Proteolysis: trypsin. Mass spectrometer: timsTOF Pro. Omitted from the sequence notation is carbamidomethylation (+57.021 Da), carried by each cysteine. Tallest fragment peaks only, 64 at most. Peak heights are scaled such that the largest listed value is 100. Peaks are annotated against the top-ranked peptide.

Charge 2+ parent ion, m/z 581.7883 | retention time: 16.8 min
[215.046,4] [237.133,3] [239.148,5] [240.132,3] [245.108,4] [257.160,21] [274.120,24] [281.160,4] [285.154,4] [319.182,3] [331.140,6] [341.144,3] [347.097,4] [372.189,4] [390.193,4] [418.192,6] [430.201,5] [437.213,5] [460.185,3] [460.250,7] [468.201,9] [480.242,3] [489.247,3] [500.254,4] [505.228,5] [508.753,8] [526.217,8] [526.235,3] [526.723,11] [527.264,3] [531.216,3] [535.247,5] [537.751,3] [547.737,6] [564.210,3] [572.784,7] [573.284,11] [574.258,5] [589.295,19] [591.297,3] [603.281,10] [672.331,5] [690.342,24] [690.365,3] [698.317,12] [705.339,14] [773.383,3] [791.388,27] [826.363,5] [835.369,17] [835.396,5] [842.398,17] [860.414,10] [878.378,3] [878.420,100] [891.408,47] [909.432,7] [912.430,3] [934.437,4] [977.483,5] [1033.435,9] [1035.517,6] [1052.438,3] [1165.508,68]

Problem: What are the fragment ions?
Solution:
- y4, 460.250
- y5 +E, 589.295
- y6 +T, 690.342
- y7 +T, 791.388
- y8 +S, 878.420
- y9 +V, 977.483
- y9^2+, 489.247
- b4, 285.154
- b5 +S, 372.189
- y2-NH3, 257.160
- y6-H2O, 672.331
- y7-H2O, 773.383
- y8-H2O, 860.414
- y9-H2O^2+, 480.242
- y10-H2O^2+, 508.753
- parent-H2O^2+, 572.784

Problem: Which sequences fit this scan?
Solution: {"GAGVSTTEGEVR": 0.99}
Likely co-fragmented peptide: LCGETVDADGK [z=2] - b2 274.120, b3 331.140, b4 460.185, y5 505.228, y7 705.339, y9 891.408